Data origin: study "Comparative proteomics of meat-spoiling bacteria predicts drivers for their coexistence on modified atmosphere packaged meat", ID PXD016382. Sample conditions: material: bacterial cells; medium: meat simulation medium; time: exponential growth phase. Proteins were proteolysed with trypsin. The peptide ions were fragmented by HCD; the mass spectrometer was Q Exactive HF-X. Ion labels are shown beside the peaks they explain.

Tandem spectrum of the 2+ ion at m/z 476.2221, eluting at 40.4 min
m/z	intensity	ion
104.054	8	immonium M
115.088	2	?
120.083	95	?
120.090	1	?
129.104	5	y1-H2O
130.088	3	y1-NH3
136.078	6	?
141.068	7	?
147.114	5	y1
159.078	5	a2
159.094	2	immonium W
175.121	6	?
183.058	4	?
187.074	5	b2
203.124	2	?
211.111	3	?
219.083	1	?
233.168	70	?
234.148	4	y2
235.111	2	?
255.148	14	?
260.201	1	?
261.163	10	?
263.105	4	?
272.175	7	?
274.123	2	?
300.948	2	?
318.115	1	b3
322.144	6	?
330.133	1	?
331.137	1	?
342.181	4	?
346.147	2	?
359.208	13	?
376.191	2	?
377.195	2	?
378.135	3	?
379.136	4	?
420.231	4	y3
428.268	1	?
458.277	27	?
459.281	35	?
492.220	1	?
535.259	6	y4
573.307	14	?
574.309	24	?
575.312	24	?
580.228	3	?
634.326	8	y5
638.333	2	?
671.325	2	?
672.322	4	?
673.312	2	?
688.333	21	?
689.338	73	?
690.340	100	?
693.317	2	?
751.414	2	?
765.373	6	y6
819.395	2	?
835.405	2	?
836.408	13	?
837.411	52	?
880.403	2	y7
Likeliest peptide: ADMVDWSK
How sure: high
Elemental formula: C41H62N10O14S
Calculated monoisotopic mass: 950.4168 Da
Error: +13.5 ppm
Matched intensity: 9%
Bonds covered: 7 of 7
From protein: CTP synthase (pyrG, A0A9Q3SX49)
Organism: Leuconostoc gasicomitatum
Measured neutral mass: 950.430 Da
Another precursor seems to contribute: LFDDVSPR [z=2] - 175.12 = y1; 261.16 = b2; 272.18 = y2; 359.21 = y3; 376.19 = b3; 458.28 = y4; 573.31 = y5; 688.33 = y6; 835.41 = y7